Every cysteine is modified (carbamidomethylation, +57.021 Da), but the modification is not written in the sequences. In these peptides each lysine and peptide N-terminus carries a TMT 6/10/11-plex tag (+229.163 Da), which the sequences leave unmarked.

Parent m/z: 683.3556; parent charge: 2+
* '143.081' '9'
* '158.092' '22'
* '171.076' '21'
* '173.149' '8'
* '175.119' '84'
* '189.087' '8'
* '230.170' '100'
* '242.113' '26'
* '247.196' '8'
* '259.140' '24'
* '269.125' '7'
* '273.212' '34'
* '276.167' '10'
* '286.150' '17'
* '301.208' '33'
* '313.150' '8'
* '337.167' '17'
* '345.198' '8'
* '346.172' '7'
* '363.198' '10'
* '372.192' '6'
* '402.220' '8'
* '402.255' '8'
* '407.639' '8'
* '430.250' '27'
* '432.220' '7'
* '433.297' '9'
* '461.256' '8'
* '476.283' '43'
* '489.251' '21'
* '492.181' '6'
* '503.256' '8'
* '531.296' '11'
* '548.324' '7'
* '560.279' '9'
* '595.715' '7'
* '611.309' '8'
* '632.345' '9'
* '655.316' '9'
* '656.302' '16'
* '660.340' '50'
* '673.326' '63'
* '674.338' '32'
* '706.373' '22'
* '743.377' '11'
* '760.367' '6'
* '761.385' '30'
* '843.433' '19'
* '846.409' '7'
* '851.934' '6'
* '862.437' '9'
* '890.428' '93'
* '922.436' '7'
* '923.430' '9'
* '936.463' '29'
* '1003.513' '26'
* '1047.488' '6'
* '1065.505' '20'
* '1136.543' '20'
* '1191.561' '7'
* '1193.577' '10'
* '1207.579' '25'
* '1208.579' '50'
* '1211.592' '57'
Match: AETETEISTR
Estimated confidence: 0.99
Mods: only the fixed ones; Formula: C53[13C]4H97N14[15N]O23; Calculated monoisotopic mass: 1364.6986 Da; Precursor mass error: -1.4 ppm; Share of listed intensity explained: 57%; Bond coverage: 9 of 9; Residues the ladder does not order: none
Marked peaks:
175.119 y1 +R
276.167 y2 +T
363.198 y3 +S
476.283 y4 +I
706.373 y6 +TE
936.463 y8 +TE
1065.505 y9 +E
301.208 b1 +A
430.250 b2 +E
531.296 b3 +T
660.340 b4 +E
761.385 b5 +T
890.428 b6 +E
1003.513 b7 +I
158.092 y1-NH3
259.140 y2-NH3
346.172 y3-NH3
1047.488 y9-H2O
743.377 b5-H2O
273.212 a1
402.255 a2
632.345 a4
862.437 a6
171.076 internal-ST-H2O
189.087 internal-ST
230.170 intact tag

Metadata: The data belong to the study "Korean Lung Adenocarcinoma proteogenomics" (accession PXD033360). The sample is from Homo sapiens. Proteins were subjected to digestion with trypsin. Note that the data were acquired on Q Exactive with HCD fragmentation.